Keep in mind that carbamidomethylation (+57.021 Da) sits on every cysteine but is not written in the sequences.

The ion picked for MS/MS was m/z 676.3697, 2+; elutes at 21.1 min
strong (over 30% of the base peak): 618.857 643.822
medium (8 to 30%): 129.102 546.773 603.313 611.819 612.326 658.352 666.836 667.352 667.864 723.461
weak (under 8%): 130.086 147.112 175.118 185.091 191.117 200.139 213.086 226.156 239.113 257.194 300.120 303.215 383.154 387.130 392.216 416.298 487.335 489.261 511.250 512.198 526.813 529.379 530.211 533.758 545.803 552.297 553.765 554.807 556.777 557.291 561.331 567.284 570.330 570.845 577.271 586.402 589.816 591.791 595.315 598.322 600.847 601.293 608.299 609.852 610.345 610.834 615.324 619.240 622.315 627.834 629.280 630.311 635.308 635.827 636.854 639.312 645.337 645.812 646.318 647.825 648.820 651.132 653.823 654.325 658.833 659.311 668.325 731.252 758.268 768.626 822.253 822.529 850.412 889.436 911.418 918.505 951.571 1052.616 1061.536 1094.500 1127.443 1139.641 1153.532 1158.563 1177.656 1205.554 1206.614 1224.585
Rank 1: DPSTEVHVRAIK - 99%
PTMs: none
Theoretical neutral mass: 1350.7256 Da
Precursor mass error: -0.5 ppm
Explained intensity: 45%
Observed mass: 1350.725 Da
Fragment assignments: 618.857 (y11++); 667.864 (p-NH3++); 667.352 (p-H2O++); 129.102 (y1-H2O); 603.313 (b11++); 723.461 (y6); 546.773 (b10++); 147.112 (y1); 570.330 (y10++); 822.529 (y7); 487.335 (y4); 951.571 (y8); 586.402 (y5); 609.852 (y11-H2O++); 512.198 (b5-H2O); 629.280 (b6); 185.091 (a2); 130.086 (y1-NH3); 1052.616 (y9); 511.250 (b9++); 561.331 (y10-H2O++); 300.120 (b3); 526.813 (y9++); 530.211 (b5); 1139.641 (y10); 213.086 (b2); 610.345 (y11-NH3++); 383.154 (b4-H2O)

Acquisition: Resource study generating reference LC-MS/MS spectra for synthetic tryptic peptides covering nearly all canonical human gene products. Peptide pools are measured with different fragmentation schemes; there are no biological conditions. Conditions of this sample: run type: standard. Fragmentation was carried out by HCD. The sample consists of synthetic peptides.